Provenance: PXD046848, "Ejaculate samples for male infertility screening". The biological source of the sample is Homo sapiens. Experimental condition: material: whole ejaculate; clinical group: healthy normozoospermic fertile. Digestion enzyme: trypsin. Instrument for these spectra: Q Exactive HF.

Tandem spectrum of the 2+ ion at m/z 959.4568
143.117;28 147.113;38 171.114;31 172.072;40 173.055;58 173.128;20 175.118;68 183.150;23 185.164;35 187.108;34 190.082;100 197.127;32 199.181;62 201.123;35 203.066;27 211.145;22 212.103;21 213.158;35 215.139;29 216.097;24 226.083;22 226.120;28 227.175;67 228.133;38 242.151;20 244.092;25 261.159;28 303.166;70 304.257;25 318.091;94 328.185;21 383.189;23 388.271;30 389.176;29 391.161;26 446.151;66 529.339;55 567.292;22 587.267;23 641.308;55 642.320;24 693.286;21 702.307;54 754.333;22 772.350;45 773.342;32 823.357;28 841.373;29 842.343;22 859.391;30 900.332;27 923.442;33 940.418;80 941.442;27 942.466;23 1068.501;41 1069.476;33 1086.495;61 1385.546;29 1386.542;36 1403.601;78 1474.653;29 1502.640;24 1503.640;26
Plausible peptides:
- ENFLHMSVQSDDVLLGN [99%]
Chemical formula: C82H128N22O29S; Precursor error: +2.7 ppm; Species: Homo sapiens; Observed mass: 1916.899 Da; Specificity: one end was not made by the enzyme; Stretches of unproven order: E1-N2, L4-H5, V8-Q9, G16-N17
Fragment matches:
143.117;28(internal LG-CO) 147.113;38(n/a) 171.114;31(internal LG) 172.072;40(y2-H2O) 173.055;58(y2-NH3) 173.128;20(n/a) 175.118;68(n/a) 183.150;23(n/a) 185.164;35(internal VL-CO) 187.108;34(internal SV) 190.082;100(y2) 197.127;32(n/a) 199.181;62(internal LL-CO) 201.123;35(n/a) 203.066;27(internal SD) 211.145;22(n/a) 212.103;21(n/a) 213.158;35(internal VL) 215.139;29(n/a) 216.097;24(a2) 226.083;22(b2-H2O) 226.120;28(n/a) 227.175;67(internal LL) 228.133;38(internal VQ) 242.151;20(n/a) 244.092;25(b2) 261.159;28(internal FL) 303.166;70(y3) 304.257;25(n/a) 318.091;94(internal SDD) 328.185;21(internal DVL) 383.189;23(n/a) 388.271;30(n/a) 389.176;29(n/a) 391.161;26(b3) 446.151;66(internal QSDD) 529.339;55(n/a) 567.292;22(n/a) 587.267;23(b10 2+) 641.308;55(b5) 642.320;24(n/a) 693.286;21(b12-H2O 2+) 702.307;54(b12 2+) 754.333;22(b6-H2O) 772.350;45(b6) 773.342;32(n/a) 823.357;28(n/a) 841.373;29(b7-H2O) 842.343;22(b7-NH3) 859.391;30(b7) 900.332;27(n/a) 923.442;33(n/a) 940.418;80(b8-H2O) 941.442;27(n/a) 942.466;23(y9-H2O) 1068.501;41(b9-H2O) 1069.476;33(b9-NH3) 1086.495;61(b9) 1385.546;29(n/a) 1386.542;36(b12-NH3) 1403.601;78(b12) 1474.653;29(n/a) 1502.640;24(b13) 1503.640;26(b13 13C)